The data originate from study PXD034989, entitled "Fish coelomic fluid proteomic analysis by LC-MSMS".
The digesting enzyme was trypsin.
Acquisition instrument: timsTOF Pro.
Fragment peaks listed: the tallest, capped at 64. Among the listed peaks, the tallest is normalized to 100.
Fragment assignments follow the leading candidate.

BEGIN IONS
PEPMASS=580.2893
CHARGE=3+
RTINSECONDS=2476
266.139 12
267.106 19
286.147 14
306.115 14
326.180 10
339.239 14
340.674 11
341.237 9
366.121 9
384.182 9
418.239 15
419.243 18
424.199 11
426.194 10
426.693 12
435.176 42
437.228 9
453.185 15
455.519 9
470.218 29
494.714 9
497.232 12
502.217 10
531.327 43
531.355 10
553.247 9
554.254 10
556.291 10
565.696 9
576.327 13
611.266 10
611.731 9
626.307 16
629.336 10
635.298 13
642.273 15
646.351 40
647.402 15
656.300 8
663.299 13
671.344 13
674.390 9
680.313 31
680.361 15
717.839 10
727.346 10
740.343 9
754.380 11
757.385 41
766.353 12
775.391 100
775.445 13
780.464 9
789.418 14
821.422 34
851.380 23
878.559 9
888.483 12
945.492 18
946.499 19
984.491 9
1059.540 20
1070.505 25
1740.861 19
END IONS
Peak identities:
b(2): 267.106
y(3): 418.239
b(7)++: 426.194
b(3)-H2O: 435.176
b(3): 453.185
y(4): 531.327
y(5)-NH3: 629.336
y(5): 646.351
b(5)-NH3: 663.299
b(5): 680.313
y(6)-H2O: 757.385
y(6): 775.391
b(7): 851.380
y(7): 888.483
y(8): 945.492
y(8) iso1: 946.499
y(9): 1059.540
Putative peptide: HEWQVNGLEDIKDR
Estimated confidence: 0.70
Alternatives: HEWQVNGLEDLKDR (prob. 0.25)
The sequence fits with Ile and with Leu.
Observed mass: 1737.846 Da